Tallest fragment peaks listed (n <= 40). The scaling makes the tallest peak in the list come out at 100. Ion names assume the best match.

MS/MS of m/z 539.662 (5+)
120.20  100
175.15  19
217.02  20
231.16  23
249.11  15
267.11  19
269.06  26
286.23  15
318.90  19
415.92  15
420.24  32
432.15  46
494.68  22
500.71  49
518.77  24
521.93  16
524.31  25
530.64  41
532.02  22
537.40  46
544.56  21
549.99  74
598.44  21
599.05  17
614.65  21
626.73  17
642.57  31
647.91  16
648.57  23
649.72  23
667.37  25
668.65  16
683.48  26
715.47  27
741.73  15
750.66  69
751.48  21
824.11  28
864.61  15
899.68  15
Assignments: 175.15: y1 +R | 537.40: y4 +PHK | 642.57: y12^2+ | 750.66: y14^2+ +SE | 500.71: y14^3+ | 824.11: y15^2+ +F | 231.16: b2 +TE | 286.23: y2-NH3 | 549.99: y15^3+ or y10^2+ | 120.20: immonium F
Likeliest peptide: TEVLEAEEFFSEGQKGSSAMPHKR
Est. probability: 90%
Runners-up: -
PTMs: none
Formula: C116H180N32O40S
Calculated monoisotopic mass: 2693.2755 Da
Bonds covered: 6 of 23
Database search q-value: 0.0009
Precursor neutral mass: 2693.274 Da

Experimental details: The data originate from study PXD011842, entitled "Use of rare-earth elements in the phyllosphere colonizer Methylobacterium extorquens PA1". Sample: Methylorubrum extorquens PA1. Sample details: strain: PA1; material: bacterial cells. The peptides result from digestion with trypsin. Fragment spectra were generated by HCD and measured on Orbitrap Fusion. Fragment masses are of low resolution, good to about 0.5 m/z.